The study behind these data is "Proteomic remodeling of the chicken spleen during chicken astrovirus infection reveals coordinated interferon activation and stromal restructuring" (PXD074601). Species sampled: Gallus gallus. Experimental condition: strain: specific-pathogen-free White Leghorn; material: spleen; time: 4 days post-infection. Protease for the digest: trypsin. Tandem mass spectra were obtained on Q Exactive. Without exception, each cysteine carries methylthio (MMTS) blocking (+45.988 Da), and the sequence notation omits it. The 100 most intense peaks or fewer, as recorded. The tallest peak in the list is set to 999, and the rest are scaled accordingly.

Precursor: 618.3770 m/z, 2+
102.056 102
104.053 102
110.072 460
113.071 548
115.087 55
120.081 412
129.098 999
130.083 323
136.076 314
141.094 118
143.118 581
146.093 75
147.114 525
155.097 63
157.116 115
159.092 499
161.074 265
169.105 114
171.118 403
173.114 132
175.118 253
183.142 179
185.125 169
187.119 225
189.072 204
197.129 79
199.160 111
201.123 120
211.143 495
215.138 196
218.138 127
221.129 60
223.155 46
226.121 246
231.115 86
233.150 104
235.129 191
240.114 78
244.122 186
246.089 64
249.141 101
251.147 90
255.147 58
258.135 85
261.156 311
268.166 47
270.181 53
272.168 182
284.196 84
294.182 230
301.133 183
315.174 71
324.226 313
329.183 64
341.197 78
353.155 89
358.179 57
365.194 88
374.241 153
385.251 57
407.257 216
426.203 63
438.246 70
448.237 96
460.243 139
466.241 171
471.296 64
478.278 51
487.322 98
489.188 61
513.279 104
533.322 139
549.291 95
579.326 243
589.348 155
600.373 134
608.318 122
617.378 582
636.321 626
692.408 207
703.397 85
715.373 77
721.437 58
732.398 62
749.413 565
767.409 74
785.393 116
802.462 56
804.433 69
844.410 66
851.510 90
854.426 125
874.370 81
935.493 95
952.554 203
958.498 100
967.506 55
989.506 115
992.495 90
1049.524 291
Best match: GIITNHLILNK
Probability: 75%
Next best: none in contention
Fragment annotation: 147.114 y1, 261.156 y2, 374.241 y3, 487.322 y4, 851.510 y7, 952.554 y8, 533.322 y9++, 284.196 b3, 385.251 b4, 732.398 b7-NH3, 143.118 a2, 110.072 H immonium